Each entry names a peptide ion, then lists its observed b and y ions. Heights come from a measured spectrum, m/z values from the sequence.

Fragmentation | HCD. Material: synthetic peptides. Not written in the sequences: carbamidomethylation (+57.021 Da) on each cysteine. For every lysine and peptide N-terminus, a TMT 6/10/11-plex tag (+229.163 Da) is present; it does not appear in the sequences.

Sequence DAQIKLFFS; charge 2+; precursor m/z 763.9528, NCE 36
253.12(60) y(2)
345.20(380) b(1)
416.23(230) b(2)
507.82(889) b(5)^2
544.29(549) b(3)
564.36(839) b(6)^2
637.90(999) b(7)^2
657.38(360) b(4)
711.43(549) b(8)^2
870.53(300) y(5)
983.61(130) y(6)
1111.67(130) y(7)
1182.71(260) y(8)

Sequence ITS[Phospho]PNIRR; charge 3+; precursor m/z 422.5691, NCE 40
166.11(40) y(2)^2
175.12(999) y(1)
279.68(50) y(4)^2
328.20(959) y(5)^2
331.22(50) y(2)
343.25(500) b(1)
444.30(150) b(2)
558.35(60) y(4)
655.40(20) y(5)

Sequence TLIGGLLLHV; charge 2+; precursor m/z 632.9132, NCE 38
255.15(999) y(2)
331.22(90) b(1)
368.23(110) y(3)
444.30(170) b(2)
481.31(20) y(4)
557.39(180) b(3)
574.37(40) b(9)^2
614.41(70) b(4)
671.43(440) b(5)
708.44(10) y(7)
784.51(929) b(6)
897.60(899) b(7)
1010.68(370) b(8)

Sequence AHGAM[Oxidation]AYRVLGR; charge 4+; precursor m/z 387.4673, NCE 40
175.12(337) y(1)
219.64(999) b(2)^2
232.14(174) y(2)
248.15(372) b(3)^2
283.67(163) b(4)^2
300.70(35) y(5)^2
301.21(813) b(1)
345.22(232) y(3)
357.18(93) b(5)^2
382.23(81) y(6)^2
392.70(12) b(6)^2
417.75(314) y(7)^2
438.27(105) b(2)
444.29(337) y(4)
491.27(12) y(8)^2
495.29(163) b(3)
566.32(81) b(4)

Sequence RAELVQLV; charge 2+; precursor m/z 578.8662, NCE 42
118.09(150) y(1)
231.17(180) y(2)
350.22(450) b(4)^2
399.76(490) b(5)^2
457.31(40) b(2)
458.30(10) y(4)
463.78(999) b(6)^2
520.33(50) b(7)^2
586.35(370) b(3)
699.44(440) b(4)
700.42(160) y(6)
798.50(450) b(5)
926.56(270) b(6)

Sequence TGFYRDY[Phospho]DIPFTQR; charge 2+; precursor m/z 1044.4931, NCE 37
175.12(539) y(1)
303.18(120) y(2)
331.22(140) b(1)
388.24(80) b(2)
404.23(180) y(3)
535.31(140) b(3)
551.29(50) y(4)
648.35(440) y(5)
664.28(250) b(8)^2
698.37(80) b(4)
720.82(80) b(9)^2
761.43(999) y(6)
769.35(50) b(10)^2
854.47(70) b(5)
879.39(30) y(13)^2
957.44(40) b(13)^2
969.50(160) b(6)
1119.49(110) y(8)
1234.51(40) y(9)
1327.56(320) b(8)
1440.64(40) b(9)

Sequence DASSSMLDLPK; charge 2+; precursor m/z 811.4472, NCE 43
345.20(689) b(1)
376.28(420) y(1)
416.23(270) b(2)
473.33(999) y(2)
503.27(230) b(3)
586.41(200) y(3)
590.30(180) b(4)
677.33(320) b(5)
701.44(30) y(4)
808.37(180) b(6)
814.52(20) y(5)
921.45(70) b(7)
1036.48(390) b(8)
1149.57(30) b(9)

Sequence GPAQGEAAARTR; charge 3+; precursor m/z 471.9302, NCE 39
175.12(450) y(1)
252.16(60) y(4)^2
276.17(140) y(2)
287.19(430) b(1)
287.67(70) y(5)^2
323.19(839) y(6)^2
384.24(20) b(2)
387.71(60) y(7)^2
416.23(130) y(8)^2
432.27(30) y(3)
455.28(999) b(3)
480.25(90) y(9)^2
503.30(90) y(4)
515.77(60) y(10)^2
564.30(310) y(11)^2
569.81(100) b(10)^2
574.34(120) y(5)
583.34(310) b(4)
620.34(180) b(11)^2
640.36(390) b(5)
645.38(160) y(6)
769.40(290) b(6)
774.42(30) y(7)
831.44(120) y(8)
840.44(50) b(7)
911.48(20) b(8)
959.50(20) y(9)
982.52(20) b(9)

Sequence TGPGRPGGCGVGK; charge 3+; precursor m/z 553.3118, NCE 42
331.22(330) b(1)
349.71(180) b(5)^2
376.28(200) y(1)
388.24(470) b(2)
433.30(999) y(2)
480.76(140) y(8)^2
532.37(190) y(3)
542.31(250) b(4)
563.78(80) b(10)^2
589.39(500) y(4)
635.85(60) y(11)^2
664.36(180) y(12)^2
749.42(130) y(5)
806.44(170) y(6)
863.46(130) y(7)
960.51(340) y(8)

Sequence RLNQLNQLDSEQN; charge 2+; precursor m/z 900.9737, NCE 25
133.06(20) y(1)
261.12(100) y(2)
386.27(40) b(1)
390.16(20) y(3)
477.19(60) y(4)
499.36(20) b(2)
548.82(50) b(7)^2
592.22(30) y(5)
605.37(90) b(8)^2
613.40(30) b(3)
662.88(999) b(9)^2
705.30(30) y(6)
706.40(60) b(10)^2
741.46(30) b(4)
770.92(360) b(11)^2
833.36(20) y(7)
834.95(739) b(12)^2
854.54(80) b(5)
947.41(40) y(8)
968.58(60) b(6)
1060.49(20) y(9)
1096.64(70) b(7)
1188.55(30) y(10)
1209.73(100) b(8)
1324.75(150) b(9)
1411.79(30) b(10)
1540.83(80) b(11)

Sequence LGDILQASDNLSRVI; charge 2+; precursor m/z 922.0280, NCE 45
231.17(60) y(2)
343.25(150) b(1)
387.27(40) y(3)
400.28(80) b(2)
474.30(60) y(4)
515.30(999) b(3)
587.39(40) y(5)
628.39(350) b(4)
701.43(330) y(6)
741.47(220) b(5)
816.46(20) y(7)
869.53(130) b(6)
903.49(20) y(8)
940.57(30) b(7)
974.53(30) y(9)
1027.60(10) b(8)
1102.59(20) y(10)
1142.63(40) b(9)
1215.67(40) y(11)
1256.67(10) b(10)
1328.75(50) y(12)